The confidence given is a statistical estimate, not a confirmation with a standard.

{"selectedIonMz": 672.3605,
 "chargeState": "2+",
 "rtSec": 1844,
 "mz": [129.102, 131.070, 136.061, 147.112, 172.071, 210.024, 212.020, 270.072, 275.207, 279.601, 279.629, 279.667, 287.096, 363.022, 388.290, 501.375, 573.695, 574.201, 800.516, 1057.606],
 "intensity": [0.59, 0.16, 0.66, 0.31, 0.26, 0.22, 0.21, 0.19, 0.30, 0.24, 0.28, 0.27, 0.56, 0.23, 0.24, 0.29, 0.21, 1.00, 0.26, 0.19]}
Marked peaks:
129.102: y1-H2O
147.112: y1
172.071: b2
270.072: b3-NH3
275.207: y2
287.096: b3
388.290: y3
501.375: y4
800.516: y7
1057.606: y9
Peptide matches:
1. NGDEQDAILLKK 99%
Error: -2.1 ppm; Matched intensity: 48%; Bond coverage: 7 of 11; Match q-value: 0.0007; From protein: N-alpha-acetyltransferase NAT5 (NAT5, Q08689); Location: 162-173; Order not fixed by the main ion series: N1-G2, E4-Q5, D6-I8

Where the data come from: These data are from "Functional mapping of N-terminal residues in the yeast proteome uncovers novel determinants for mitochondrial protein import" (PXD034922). organism=Saccharomyces cerevisiae. Sample details: strain: BY4741; material: cells; genotype: ARD1-protein A tagged; treatment: bait Ard1p (NatA); extract: IgG affinity purification of translating ribosomes (sel-TRAP). Proteins were proteolysed with trypsin. Instrument: Q Exactive; fragmentation: HCD.